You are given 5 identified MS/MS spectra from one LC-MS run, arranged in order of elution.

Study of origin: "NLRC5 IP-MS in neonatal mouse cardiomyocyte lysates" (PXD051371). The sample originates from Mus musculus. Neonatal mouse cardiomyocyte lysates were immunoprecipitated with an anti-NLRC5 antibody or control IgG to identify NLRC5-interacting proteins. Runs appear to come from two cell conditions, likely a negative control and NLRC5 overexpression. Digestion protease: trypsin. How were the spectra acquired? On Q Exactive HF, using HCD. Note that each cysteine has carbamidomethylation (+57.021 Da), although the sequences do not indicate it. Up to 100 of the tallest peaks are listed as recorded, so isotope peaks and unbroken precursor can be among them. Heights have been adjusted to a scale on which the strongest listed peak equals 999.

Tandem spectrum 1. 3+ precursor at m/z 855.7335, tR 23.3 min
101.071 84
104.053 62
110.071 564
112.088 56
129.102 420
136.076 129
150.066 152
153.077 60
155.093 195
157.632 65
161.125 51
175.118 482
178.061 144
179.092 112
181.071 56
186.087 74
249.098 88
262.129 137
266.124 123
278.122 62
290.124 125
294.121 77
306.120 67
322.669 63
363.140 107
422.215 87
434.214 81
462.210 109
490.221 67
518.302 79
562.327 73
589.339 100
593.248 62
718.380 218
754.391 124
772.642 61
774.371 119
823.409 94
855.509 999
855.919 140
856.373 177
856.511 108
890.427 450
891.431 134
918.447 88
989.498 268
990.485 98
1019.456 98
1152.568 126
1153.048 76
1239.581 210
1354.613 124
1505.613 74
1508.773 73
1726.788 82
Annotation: Imm-H at 110.07 | y(1) at 175.12 | y(8) at 890.43 | y(9) at 989.50 | y(6) at 718.38 | y(11) at 1239.58 | y(8) isotope at 891.43 | Imm-Y at 136.08 | y(10) at 1152.57 | y(12) at 1354.61 | b(2) at 266.12 | y(5) at 589.34 | b(2)-NH3 at 249.10 | b(4) at 422.22 | Imm-Q at 101.07 | y(4) at 518.30 | internal QG at 186.09 | b(3)-NH3 at 306.12 | Imm-M at 104.05 | Imm-R-NH3 at 112.09
Assignment: HQGVM(+15.99)VGMGQK(+42.01)DSYVGDEAQSKR 0.85 / (+42.01)-HQGVM(+15.99)VGMGQKDSYVGDEAQSKR 0.10
Modifications: oxidation on M5 and acetylation on K11
Precursor error: +1.5 ppm
Cleavages seen: 11 of 22
Observed mass: 2564.179 Da

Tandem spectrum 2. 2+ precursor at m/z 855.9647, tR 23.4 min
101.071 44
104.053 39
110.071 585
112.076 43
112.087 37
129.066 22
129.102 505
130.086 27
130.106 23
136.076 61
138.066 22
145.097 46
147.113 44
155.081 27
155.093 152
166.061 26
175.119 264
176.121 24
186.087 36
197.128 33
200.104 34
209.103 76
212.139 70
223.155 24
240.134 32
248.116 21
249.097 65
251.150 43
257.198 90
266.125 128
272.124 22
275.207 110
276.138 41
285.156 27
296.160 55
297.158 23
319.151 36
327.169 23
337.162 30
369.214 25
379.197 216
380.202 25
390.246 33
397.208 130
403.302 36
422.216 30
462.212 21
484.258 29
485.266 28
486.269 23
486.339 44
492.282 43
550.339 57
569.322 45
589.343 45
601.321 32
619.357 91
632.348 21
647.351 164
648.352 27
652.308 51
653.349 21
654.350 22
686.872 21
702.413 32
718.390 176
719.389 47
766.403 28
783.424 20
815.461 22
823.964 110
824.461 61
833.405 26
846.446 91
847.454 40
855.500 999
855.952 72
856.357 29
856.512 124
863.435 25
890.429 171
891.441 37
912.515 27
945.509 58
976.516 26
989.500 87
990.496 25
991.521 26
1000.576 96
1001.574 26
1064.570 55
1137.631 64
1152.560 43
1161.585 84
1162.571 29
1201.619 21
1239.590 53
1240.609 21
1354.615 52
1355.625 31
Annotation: Imm-H at 110.07 | y(1)-H2O at 129.10 | b(4)-H2O at 379.20 | b(7) at 718.39 | b(6) at 647.35 | b(4) at 397.21 | p-CH4SO++ at 823.96 | y(2) at 275.21 | y(9)-CH4SO at 1000.58 | b(8) at 846.45 | a(6) at 619.36 | y(2)-H2O at 257.20 | b(11) at 1161.59 | y(10)-CH4SO at 1137.63 | p-CH4SO++ isotope at 824.46 | b(9) at 945.51 | y(4) at 550.34 | y(9) at 1064.57 | b(3) at 296.16 | b(7) isotope at 719.39 | y(10)-CH4SO++ at 569.32 | Imm-Q at 101.07 | y(4)-CH4SO at 486.34 | y(1) at 147.11 | b(5)-H2O at 492.28 | b(8) isotope at 847.45 | Imm-M at 104.05 | y(3) at 403.30 | a(2) at 197.13 | y(6)-CH4SO at 702.41 | y(10)++ at 601.32 | internal HAQ at 337.16 | y(6) at 766.40 | b(6) isotope at 648.35 | y(1)-NH3 at 130.09 | y(8)-NH3 at 976.52 | y(9)-CH4SO isotope at 1001.57 | a(4) at 369.21 | b(4)-H2O isotope at 380.20 | y(1)-H2O isotope at 130.11
Assignment: (-17.03)-QIATLHAQVTDM(+15.99)KKK 0.99
Modifications: cyclisation to pyroglutamate on the N-terminus and oxidation on M12
Precursor error: +0.8 ppm
Cleavages seen: 11 of 14
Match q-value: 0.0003
Protein's organism: Mus musculus
Observed mass: 1709.915 Da

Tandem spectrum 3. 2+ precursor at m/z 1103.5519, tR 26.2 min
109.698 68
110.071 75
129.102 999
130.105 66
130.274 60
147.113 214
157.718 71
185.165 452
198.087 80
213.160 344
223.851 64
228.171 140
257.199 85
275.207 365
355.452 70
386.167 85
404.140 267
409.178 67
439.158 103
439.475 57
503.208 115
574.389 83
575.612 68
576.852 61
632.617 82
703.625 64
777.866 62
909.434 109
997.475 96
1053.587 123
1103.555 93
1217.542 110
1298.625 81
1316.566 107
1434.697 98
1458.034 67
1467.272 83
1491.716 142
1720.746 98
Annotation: y(1)-H2O at 129.10 | a(2) at 185.17 | y(2) at 275.21 | b(2) at 213.16 | internal SSND at 404.14 | y(1) at 147.11 | y(13) at 1491.72 | internal VK at 228.17 | y(9) at 1053.59 | b(9) at 909.43 | b(12) at 1316.57 | internal GHDE at 439.16 | y(12) at 1434.70 | y(18)++ at 997.48 | internal NDVG at 386.17 | y(5) at 574.39 | Imm-H at 110.07 | internal DVGH at 409.18 | y(1)-H2O isotope at 130.11
Assignment: IVSSNDVGHDEYSTQSLVKK 0.90
Modifications: none
Precursor error: -0.9 ppm
Cleavages seen: 9 of 19
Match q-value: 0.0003
Protein's organism: Mus musculus
Observed mass: 2205.089 Da

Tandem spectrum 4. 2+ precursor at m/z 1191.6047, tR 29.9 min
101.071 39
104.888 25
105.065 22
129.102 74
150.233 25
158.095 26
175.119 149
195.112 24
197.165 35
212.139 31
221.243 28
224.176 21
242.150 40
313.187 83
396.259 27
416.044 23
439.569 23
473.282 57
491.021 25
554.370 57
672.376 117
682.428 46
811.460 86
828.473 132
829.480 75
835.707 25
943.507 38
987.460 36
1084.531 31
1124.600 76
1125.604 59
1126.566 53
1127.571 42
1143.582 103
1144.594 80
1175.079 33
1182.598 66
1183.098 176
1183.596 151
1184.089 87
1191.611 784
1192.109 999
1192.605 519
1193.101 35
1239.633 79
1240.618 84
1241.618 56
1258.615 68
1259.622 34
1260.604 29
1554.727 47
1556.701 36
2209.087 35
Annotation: p++ isotope at 1192.11 | p++ at 1191.61 | p++ 2nd isotope at 1192.61 | p-NH3++ at 1183.10 | p-NH3++ isotope at 1183.60 | y(1) at 175.12 | y(7) at 828.47 | y(6) at 672.38 | y(10) at 1143.58 | p-NH3++ 2nd isotope at 1184.09 | y(7)-NH3 at 811.46 | y(11)-H2O at 1240.62 | internal IQA at 313.19 | y(10) isotope at 1144.59 | b(11) at 1239.63 | b(10) at 1124.60 | y(7) isotope at 829.48 | y(11) at 1258.62 | p-H2O++ at 1182.60 | b(10) isotope at 1125.60 | b(5) at 554.37 | y(4) at 473.28 | y(11)-H2O isotope at 1241.62 | y(10)-NH3 at 1126.57 | b(14) at 1554.73 | b(6) at 682.43 | y(10)-NH3 isotope at 1127.57 | internal IQ at 242.15 | Imm-Q at 101.07 | y(8) at 943.51 | p++ 3rd isotope at 1193.10 | y(11) isotope at 1259.62 | y(1)-NH3 at 158.10 | b(2)-H2O at 224.18
Assignment: KIQALQQQADDAEDRAQGLQR 0.90
Modifications: none
Precursor error: -4.2 ppm
Cleavages seen: 9 of 20
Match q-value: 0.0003
Protein's organism: Mus musculus
Observed mass: 2381.195 Da

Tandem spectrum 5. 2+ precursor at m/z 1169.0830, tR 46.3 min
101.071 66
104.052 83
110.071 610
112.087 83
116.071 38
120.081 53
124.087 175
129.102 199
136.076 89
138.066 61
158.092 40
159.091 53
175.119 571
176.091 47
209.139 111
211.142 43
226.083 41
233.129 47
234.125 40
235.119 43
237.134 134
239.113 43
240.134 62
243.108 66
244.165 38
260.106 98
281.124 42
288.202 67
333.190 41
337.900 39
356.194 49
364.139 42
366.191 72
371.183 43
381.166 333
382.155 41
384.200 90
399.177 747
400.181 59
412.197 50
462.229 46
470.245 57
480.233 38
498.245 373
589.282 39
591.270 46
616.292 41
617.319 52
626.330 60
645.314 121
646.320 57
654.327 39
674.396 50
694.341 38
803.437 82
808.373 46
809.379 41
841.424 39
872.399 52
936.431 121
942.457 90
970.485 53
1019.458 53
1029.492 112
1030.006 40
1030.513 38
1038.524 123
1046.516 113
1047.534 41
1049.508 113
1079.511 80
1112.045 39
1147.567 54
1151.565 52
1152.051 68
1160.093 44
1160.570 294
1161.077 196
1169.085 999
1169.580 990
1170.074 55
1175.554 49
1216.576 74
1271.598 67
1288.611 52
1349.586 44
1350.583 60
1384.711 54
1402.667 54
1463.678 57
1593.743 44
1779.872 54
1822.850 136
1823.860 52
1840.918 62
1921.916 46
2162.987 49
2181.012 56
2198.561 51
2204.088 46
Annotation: p++ at 1169.09 | p++ isotope at 1169.58 | b(3) at 399.18 | Imm-H at 110.07 | y(1) at 175.12 | b(4) at 498.25 | b(3)-H2O at 381.17 | p-NH3++ at 1160.57 | p-NH3++ isotope at 1161.08 | internal HV at 237.13 | y(17)++ at 1038.52 | b(5) at 645.31 | b(7) at 936.43 | y(9) at 1046.52 | b(8) at 1049.51 | y(9)-NH3 at 1029.49 | internal HV-CO at 209.14 | internal FHV at 384.20 | Imm-Y at 136.08 | Imm-R-NH3 at 112.09 | y(6) at 803.44 | y(11)-NH3 at 1271.60 | Imm-Q at 101.07 | b(3) isotope at 400.18 | b(5) isotope at 646.32 | p++ 2nd isotope at 1170.07 | y(12)-NH3 at 1384.71 | Imm-F at 120.08 | a(5) at 617.32 | y(5) at 674.40 | y(10) at 1175.55 | b(6) at 808.37 | p-H2O++ at 1160.09 | a(3) at 371.18 | b(6) isotope at 809.38 | b(3)-NH3 at 382.16 | a(2) at 234.13 | y(1)-NH3 at 158.09 | y(18)++ at 1112.05 | b(12)-H2O++ at 694.34 | b(4)-H2O at 480.23
Assignment: NFHVFYQLLEGGEEETLRR 0.99
Modifications: none
Precursor error: -1.5 ppm
Cleavages seen: 13 of 18
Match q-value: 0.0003
Protein's organism: Mus musculus
Observed mass: 2336.151 Da